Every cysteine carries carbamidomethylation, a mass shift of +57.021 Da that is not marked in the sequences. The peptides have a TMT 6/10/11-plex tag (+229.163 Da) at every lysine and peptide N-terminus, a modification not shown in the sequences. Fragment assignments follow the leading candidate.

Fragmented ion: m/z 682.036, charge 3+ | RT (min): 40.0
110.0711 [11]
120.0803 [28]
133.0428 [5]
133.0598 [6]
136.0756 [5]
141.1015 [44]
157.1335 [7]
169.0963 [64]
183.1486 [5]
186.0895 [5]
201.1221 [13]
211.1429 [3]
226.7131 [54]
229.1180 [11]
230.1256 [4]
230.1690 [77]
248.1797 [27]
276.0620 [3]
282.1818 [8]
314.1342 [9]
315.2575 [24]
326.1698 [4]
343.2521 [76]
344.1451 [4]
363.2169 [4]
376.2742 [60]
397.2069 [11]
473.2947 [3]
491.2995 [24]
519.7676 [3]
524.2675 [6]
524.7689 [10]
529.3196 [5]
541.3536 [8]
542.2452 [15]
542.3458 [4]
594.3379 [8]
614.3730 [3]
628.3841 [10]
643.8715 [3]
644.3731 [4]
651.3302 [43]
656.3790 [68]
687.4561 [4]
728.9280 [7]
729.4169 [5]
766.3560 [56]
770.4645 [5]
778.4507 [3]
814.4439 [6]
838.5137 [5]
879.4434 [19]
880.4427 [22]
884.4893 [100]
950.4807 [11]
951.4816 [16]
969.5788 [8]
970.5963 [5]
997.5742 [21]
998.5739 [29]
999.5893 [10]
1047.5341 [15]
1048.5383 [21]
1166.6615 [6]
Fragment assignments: 376.2742 y1, 491.2995 y2, 651.3302 y3, 326.1698 y3++, 766.3560 y4, 879.4434 y5, 950.4807 y6, 1047.5341 y7, 524.2675 y7++, 343.2521 b1, 541.3536 b3, 656.3790 b4, 884.4893 b6, 997.5742 b7, 473.2947 y2-H2O, 315.2575 a1, 628.3841 a4, 969.5788 a7, 141.1015 int PA-CO, 169.0963 int PA, 183.1486 int LP-CO, 201.1221 int DI-CO, 211.1429 int LP, 229.1180 int DI, 276.0620 int DC, 282.1818 int LPA, 314.1342 int PTD, 344.1451 int DID, 397.2069 int DLPA, 542.2452 int PTDID, 133.0428 imm. C(cam), 230.1690 cleaved tag, 230.1256 int DI iso1, 880.4427 y5 iso1, 970.5963 a7 iso1
Proposed peptide: IPTDIDLPAIDCDK (high)
Mods: only the fixed ones | Calculated mass: 2043.0964 Da | Share of listed intensity explained: 74% | Bonds covered: 11 of 13 | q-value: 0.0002

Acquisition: Taxon: Arabidopsis thaliana. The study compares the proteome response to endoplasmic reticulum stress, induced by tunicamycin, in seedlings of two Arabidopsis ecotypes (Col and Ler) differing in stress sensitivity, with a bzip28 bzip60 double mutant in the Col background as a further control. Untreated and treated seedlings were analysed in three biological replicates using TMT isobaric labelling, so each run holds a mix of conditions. Sample details: material: whole seedlings. Peptides were generated by digestion with trypsin. For these measurements the instrument was Q Exactive and fragmentation was done by HCD.